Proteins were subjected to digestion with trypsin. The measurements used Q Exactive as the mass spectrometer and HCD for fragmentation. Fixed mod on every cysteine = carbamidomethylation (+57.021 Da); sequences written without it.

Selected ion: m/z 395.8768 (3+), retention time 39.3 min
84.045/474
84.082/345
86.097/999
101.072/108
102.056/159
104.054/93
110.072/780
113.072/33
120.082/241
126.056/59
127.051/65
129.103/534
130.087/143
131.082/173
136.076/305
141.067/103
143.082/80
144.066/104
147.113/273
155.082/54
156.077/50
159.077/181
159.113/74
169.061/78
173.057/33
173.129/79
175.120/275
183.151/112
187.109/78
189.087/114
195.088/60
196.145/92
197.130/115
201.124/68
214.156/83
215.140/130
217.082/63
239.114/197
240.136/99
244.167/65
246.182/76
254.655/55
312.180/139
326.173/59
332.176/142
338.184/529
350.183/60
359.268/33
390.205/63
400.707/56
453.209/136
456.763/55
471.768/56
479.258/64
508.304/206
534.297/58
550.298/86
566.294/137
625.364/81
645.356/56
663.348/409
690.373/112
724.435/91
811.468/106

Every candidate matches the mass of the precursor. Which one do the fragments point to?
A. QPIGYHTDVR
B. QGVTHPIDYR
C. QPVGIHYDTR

B.

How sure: confident
Fragment annotation: {"84.05": "Imm-Q-NH3", "86.10": "Imm-L/I", "101.07": "a1", "110.07": "Imm-H", "136.08": "Imm-Y", "169.06": "b2-NH3", "175.12": "y1", "326.17": "internal-PID", "332.18": "y5 2+", "338.18": "y2", "400.71": "y6 2+", "453.21": "y3", "566.29": "y4", "663.35": "y5"}